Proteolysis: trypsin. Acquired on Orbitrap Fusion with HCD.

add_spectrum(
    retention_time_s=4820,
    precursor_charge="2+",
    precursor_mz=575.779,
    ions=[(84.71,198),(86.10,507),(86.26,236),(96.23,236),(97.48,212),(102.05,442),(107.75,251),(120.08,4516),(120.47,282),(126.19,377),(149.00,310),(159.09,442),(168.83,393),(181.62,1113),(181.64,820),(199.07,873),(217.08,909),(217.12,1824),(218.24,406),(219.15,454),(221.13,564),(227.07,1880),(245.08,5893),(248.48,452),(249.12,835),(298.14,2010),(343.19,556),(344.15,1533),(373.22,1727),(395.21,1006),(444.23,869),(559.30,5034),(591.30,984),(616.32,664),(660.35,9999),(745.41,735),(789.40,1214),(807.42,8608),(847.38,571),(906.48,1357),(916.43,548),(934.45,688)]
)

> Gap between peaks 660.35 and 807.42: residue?
The interval measures 147.07 and matches phenylalanine (F), residue mass 147.07.

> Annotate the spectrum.
y5 660.35, y6 807.42, b2 245.08, y4 559.30, immonium F 120.08, b2-H2O 227.07, y2 217.12, y3 373.22, b3 344.15, y7 906.48, y6-H2O 789.40, y6-H2O(2+) 395.21, internal FTWR 591.30, a2 217.08, internal TWR 444.23, internal FT 249.12, b7 934.45, internal FT-CO 221.13, internal WR 343.19, b7-H2O 916.43, a1 102.05, immonium W 159.09

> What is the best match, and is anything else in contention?
1. EDVFTWRPT (near certain)